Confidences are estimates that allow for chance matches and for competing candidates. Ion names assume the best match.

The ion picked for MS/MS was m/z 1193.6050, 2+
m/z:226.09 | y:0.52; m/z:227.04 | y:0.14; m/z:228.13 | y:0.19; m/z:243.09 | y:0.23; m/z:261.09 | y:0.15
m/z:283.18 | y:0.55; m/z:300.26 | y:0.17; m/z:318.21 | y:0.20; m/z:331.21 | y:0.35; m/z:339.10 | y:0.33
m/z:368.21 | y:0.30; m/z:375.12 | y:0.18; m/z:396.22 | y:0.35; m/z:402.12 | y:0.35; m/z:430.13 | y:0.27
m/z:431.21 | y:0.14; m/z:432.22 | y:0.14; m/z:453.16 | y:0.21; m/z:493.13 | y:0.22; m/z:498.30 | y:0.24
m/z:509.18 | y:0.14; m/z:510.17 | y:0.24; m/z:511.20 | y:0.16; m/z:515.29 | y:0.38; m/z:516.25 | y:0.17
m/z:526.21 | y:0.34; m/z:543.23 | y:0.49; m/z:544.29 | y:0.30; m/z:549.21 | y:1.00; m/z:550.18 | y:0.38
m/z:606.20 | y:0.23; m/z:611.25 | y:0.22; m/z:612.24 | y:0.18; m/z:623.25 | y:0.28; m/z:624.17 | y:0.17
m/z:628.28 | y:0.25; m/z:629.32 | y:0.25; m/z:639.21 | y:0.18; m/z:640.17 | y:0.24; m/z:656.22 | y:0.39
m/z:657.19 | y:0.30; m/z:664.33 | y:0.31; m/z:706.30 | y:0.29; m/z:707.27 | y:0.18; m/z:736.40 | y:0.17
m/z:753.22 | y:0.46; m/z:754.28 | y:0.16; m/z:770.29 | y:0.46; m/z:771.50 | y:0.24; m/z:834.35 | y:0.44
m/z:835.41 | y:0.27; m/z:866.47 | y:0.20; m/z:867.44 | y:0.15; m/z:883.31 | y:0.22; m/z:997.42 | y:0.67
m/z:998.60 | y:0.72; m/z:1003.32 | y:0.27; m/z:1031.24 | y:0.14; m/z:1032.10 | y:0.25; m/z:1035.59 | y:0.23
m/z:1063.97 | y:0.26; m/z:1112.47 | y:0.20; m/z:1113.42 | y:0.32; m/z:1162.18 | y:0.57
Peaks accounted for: 331.21 -> y3 +GVR | 402.12 -> y4 +A | 549.21 -> y5 +F | 664.33 -> y6 +D | 834.35 -> y8 +GL | 997.42 -> y9 +Y | 1112.47 -> y10 +D | 261.09 -> b2 +LF | 318.21 -> b3 +G | 543.23 -> b5 +PQ | 656.22 -> b6 +I | 770.29 -> b7 +N | 883.31 -> b8 +L | 243.09 -> b2-18 | 526.21 -> b5-17 | 639.21 -> b6-17 | 753.22 -> b7-17 | 866.47 -> b8-17 | 628.28 -> a6 | 550.18 -> y5 13C | 754.28 -> b7-17 13C | 835.41 -> y8 13C
Possible identities:
  LFGPQINLM[Oxidation]PFDYGLDFAGVR 99%
PTMs: oxidation on M9; Monoisotopic mass: 2385.1827 Da; Precursor mass error: +5.3 ppm; Bond coverage: 13 of 20; Residues whose order the peaks leave open: L1-F2, P4-Q5, M9-F11, G14-L15, G19-R21

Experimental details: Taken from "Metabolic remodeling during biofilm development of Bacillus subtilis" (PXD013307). Source organism: Bacillus subtilis subsp. subtilis NCIB 3610 = ATCC 6051 = DSM 10. Sample conditions: strain: NCIB 3610; material: pellicle biofilm cells; time: 28 h. For digestion, trypsin was used. Fragmented using HCD. Fragments were measured at unit resolution, so match them within 0.5 m/z.